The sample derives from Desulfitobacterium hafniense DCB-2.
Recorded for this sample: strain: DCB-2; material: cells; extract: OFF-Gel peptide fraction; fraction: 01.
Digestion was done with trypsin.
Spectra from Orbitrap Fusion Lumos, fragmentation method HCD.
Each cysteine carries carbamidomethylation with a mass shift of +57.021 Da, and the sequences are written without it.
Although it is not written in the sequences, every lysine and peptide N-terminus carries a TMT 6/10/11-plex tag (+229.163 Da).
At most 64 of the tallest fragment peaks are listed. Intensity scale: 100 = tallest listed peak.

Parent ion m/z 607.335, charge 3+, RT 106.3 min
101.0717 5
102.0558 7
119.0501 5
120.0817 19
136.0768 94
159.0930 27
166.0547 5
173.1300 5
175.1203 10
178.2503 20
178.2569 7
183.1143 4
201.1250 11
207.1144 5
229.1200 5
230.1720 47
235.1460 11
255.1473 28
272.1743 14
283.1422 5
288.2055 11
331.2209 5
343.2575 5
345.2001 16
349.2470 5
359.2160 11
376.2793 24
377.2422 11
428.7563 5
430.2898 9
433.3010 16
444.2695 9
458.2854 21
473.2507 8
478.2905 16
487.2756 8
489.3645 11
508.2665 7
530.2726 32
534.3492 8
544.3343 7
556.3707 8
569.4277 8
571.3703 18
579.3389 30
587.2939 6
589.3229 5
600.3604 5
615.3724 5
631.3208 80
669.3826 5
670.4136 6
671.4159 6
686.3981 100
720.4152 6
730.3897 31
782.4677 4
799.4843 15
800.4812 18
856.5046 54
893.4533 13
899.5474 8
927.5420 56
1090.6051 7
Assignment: DLIDIGAYVTGSNPR
Confidence in the match: confident
PTMs: only the fixed ones
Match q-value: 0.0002
Taxon: Desulfitobacterium hafniense
Neutral mass: 1818.983 Da
Order not fixed by the main ion series: S12-N13
Ion assignments:
y1: 175.1203
y2: 272.1743
y4: 473.2507
y5: 530.2726
y6: 631.3208
y7: 730.3897
y8: 893.4533
b1: 345.2001
b2: 458.2854
b3: 571.3703
b4: 686.3981
b5: 799.4843
b6: 856.5046
b7: 927.5420
b8: 1090.6051
y2-NH3: 255.1473
a2: 430.2898
a7: 899.5474
int VT-CO: 173.1300
int VT-H2O: 183.1143
int VT: 201.1250
int ID: 229.1200
imm(Y): 136.0768
tag ion: 230.1720